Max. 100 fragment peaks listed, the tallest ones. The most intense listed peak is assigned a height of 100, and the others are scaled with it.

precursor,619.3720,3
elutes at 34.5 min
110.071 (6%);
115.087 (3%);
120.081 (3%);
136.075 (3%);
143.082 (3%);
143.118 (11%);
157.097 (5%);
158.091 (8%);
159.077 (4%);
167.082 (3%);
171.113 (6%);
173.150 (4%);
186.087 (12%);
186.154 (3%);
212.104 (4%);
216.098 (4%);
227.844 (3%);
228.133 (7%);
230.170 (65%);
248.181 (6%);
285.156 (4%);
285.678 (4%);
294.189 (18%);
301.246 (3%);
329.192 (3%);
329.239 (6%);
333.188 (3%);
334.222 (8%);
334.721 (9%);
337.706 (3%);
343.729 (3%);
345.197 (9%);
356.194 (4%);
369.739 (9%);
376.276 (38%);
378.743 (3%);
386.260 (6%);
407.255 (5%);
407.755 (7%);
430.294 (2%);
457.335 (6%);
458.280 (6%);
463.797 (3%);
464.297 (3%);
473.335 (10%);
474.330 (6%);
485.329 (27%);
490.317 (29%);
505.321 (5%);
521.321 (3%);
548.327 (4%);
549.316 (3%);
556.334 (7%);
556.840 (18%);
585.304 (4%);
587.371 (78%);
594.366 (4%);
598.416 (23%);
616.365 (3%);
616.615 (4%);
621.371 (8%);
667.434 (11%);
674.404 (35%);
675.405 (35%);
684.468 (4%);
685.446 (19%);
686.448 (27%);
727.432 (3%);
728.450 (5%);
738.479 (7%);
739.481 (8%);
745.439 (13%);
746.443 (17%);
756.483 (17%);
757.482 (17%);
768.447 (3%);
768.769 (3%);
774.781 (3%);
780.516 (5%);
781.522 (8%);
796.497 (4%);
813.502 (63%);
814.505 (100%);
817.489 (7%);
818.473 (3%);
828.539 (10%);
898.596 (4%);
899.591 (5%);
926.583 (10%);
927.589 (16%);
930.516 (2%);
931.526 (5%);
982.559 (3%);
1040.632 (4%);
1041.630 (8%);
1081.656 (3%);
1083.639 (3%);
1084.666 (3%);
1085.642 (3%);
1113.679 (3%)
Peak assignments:
| m/z | ion |
|---|---|
| 115.087 | int(AA-CO) |
| 143.082 | int(AA) |
| 143.118 | int(GI-CO) |
| 157.097 | int(GV) |
| 158.091 | int(NA-CO) |
| 159.077 | int(SA) |
| 171.113 | int(GI) |
| 186.087 | int(NA) |
| 212.104 | int(PN) |
| 216.098 | int(SAG) |
| 228.133 | int(IN) |
| 230.170 | intact tag |
| 285.156 | int(GIN) |
| 285.678 | y3-NH3++ |
| 294.189 | y3++ |
| 301.246 | a1 |
| 329.192 | y4-NH3++ |
| 329.239 | b1 |
| 337.706 | y4++ |
| 356.194 | int(AGIN) |
| 376.276 | y1 |
| 386.260 | b2 |
| 457.335 | a3 |
| 485.329 | b3 |
| 490.317 | y2 |
| 587.371 | y3 |
| 598.416 | b4 |
| 667.434 | b5-H2O |
| 674.404 | y4 |
| 685.446 | b5 |
| 727.432 | y5-H2O |
| 738.479 | b6-H2O |
| 745.439 | y5 |
| 756.483 | b6 |
| 813.502 | b7 |
| 898.596 | a8 |
| 926.583 | b8 |
| 930.516 | y7 |
| 1040.632 | b9 |
Likeliest peptide: (tmt)-VGVLSAGINAASPNK(tmt)
Assignment confidence: secure, 99%
Mods: a TMT 6/10/11-plex tag on the N-terminus and a TMT 6/10/11-plex tag on K15
Bonds covered: 14 of 14
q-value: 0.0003
Protein match: Maltose/maltodextrin-binding periplasmic protein (malE, P0AEX9)
Protein positions: 285-299
Organism: Escherichia coli
Observed mass: 1855.094 Da

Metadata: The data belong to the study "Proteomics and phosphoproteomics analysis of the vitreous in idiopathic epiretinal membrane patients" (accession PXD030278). Sample: Homo sapiens. Protease for the digest: trypsin. Fragment spectra were generated by HCD and measured on Orbitrap Exploris 480.